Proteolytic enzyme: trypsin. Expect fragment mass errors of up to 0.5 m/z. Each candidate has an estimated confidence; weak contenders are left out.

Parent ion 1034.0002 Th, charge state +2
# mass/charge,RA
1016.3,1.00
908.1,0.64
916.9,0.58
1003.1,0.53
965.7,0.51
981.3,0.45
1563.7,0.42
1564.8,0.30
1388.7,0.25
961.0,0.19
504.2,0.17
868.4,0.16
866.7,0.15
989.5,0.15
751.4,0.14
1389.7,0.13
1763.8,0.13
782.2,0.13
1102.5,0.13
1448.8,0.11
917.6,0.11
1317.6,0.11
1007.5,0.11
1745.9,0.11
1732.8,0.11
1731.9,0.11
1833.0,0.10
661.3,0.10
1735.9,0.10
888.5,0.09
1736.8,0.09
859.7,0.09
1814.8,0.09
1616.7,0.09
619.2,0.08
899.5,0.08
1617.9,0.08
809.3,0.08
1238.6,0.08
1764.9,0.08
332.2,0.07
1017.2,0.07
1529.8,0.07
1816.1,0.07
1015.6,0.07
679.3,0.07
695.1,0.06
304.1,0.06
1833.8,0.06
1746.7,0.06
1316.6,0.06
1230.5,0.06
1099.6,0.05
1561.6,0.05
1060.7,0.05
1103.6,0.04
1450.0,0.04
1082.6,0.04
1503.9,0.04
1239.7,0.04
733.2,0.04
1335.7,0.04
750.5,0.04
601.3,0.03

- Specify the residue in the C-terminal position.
  Arginine [R].

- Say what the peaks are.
  304.1: y2 +ER, 751.4: y6, 888.5: y7 +H, 989.5: y8 +T, 1102.5: y9 +I, 1230.5: y10 +K, 1317.6: y11 +S, 1388.7: y12 +A, 695.1: y12^2, 1616.7: y14 +LD, 1731.9: y15 +D, 866.7: y15^2, 1833.0: y16 +T, 916.9: y16^2, 965.7: y17^2 +P, 679.3: b6, 750.5: b7 +A, 1316.6: b12, 1763.8: b16, 1814.8: y16-H2O, 908.1: y16-H2O^2, 661.3: b6-H2O, 1745.9: b16-H2O, 1103.6: y9 13C, 1389.7: y12 13C, 1617.9: y14 13C, 1732.8: y15 13C, 1764.9: b16 13C

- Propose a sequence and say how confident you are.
  1. HPTDLDASKITHGQFDER [high]

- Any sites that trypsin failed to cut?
  Yes, 1; the enzyme did not cut after K9.

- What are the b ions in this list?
  b6, b7, b12 and b16.

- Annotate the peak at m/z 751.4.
  At m/z 751.4 the ion is y6, which denotes the last 6 residues (GQFDER), charge 1+.

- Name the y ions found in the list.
  y2, y6, y7, y8, y9, y10, y11, y12, y14, y15, y16 and y17.